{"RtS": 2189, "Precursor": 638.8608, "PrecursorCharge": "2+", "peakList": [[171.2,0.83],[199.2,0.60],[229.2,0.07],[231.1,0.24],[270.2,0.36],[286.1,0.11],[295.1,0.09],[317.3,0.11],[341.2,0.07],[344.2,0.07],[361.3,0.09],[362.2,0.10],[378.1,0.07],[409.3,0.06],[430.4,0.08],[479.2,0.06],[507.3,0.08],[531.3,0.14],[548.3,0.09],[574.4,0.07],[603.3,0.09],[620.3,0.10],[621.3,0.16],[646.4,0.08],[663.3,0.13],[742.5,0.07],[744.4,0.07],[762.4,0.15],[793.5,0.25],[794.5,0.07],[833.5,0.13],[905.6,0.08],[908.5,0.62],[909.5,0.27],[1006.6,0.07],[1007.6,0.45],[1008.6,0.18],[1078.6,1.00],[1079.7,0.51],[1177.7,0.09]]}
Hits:
#1 VVAVDFDTLAVK [99%]
PTMs: none | Theoretical neutral mass: 1275.7075 Da | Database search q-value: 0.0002 | Neutral mass: 1275.707 Da
Annotation: 1078.6 (y10), 171.2 (a2), 908.5 (y8), 199.2 (b2), 1079.7 (y10 isotope), 1007.6 (y9), 270.2 (b3), 909.5 (y8 isotope), 793.5 (y7), 1008.6 (y9 isotope), 531.3 (y5), 317.3 (y3), 1177.7 (y11), 646.4 (y6), 430.4 (y4), 341.2 (a4), 229.2 (y2-NH3), 794.5 (y7 isotope)

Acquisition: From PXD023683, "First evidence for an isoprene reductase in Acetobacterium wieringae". Conditions of this sample: organism: enrichment culture (Acetobacterium wieringae and Comamonas sp.); material: cells; medium: H2/bicarbonate minimal medium; treatment: no isoprene; time: 10 days. Digestion was done with trypsin. Run on Orbitrap Fusion Lumos, fragmented with HCD. Low-resolution MS/MS; allow 0.5 m/z on fragment masses.